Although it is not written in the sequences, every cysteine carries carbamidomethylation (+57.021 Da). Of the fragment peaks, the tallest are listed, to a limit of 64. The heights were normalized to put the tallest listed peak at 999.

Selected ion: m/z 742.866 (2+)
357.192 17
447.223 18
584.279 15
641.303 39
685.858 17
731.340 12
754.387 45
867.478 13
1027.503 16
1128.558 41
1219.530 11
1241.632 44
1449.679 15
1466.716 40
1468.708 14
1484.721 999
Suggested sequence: DQITCLLGHN(+0.98)GAGK
Confidence in the match: 0.90
Modifications: deamidation on N10
Molecular formula: C61H101N19O22S
Calculated monoisotopic mass: 1483.7089 Da
Intensity explained: 91%
Bond coverage: 8 of 13
Observed mass: 1483.717 Da
Order not fixed by the main ion series: D1-Q2, N10-K14
Fragment matches:
357.192 17 ?
447.223 18 y5
584.279 15 y6
641.303 39 y7
685.858 17 ?
731.340 12 b6
754.387 45 y8
867.478 13 y9
1027.503 16 y10
1128.558 41 y11
1219.530 11 ?
1241.632 44 y12
1449.679 15 ?
1466.716 40 ?
1468.708 14 ?
1484.721 999 p

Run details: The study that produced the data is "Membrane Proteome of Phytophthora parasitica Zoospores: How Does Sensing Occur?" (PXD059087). This one is from Phytophthora nicotianae. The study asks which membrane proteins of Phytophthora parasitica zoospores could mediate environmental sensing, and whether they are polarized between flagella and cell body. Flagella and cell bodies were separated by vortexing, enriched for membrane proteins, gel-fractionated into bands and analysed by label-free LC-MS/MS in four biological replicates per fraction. Sample conditions: material: zoospore flagella membrane fraction; time: zoospore stage; medium: V8 liquid medium, then 2% water agar for 7 days, zoospores released in water; extract: membrane-enriched (Mem-PER), SDS-PAGE gel band in-gel tryptic digest. The digestion used trypsin. The spectra were recorded on timsTOF Pro.